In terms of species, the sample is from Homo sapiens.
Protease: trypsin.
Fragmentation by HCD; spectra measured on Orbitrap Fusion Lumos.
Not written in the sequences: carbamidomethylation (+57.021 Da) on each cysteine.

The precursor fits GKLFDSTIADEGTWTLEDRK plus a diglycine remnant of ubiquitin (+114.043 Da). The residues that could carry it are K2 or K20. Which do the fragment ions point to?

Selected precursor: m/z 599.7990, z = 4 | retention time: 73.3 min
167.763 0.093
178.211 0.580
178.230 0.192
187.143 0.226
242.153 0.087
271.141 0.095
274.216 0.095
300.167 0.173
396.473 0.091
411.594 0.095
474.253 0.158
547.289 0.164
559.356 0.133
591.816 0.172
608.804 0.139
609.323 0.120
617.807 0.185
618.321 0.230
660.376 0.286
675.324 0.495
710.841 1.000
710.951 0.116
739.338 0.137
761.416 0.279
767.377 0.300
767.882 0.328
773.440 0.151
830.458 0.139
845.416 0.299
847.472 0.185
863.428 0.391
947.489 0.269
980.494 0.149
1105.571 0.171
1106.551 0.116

On the basis of y11^2 at 675.324, y12^2 at 710.841 and b7 at 863.428, the site that fits is K2, not K20. The modification resides on K2; written in full, GK[+114.0429]LFDSTIADEGTWTLEDRK.

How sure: almost certain, 99%
Annotated peaks: y12^2 = 710.841, y11^2 = 675.324, b7 = 863.428, y13^2 13C = 767.882, y13^2 = 767.377, b7-H2O = 845.416, y5 = 660.376, y6 = 761.416, y7 = 947.489, y10^2 = 617.807, b2 = 300.167, y9 = 1105.571, y4 = 547.289, y7^2 = 474.253, y10-H2O^2 = 608.804